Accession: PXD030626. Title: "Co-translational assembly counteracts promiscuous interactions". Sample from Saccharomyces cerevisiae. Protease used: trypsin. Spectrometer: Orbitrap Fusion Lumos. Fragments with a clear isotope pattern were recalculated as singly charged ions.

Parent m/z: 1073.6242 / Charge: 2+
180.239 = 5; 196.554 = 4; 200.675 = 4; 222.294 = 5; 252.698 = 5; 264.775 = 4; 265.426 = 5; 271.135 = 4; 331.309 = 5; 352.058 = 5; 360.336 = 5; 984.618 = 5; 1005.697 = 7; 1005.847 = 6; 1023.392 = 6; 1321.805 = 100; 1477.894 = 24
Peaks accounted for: y13 = 1321.805 | y15 +GV = 1477.894
Proposed sequence: ALEGANLGVPMAILGGILAPLR (low)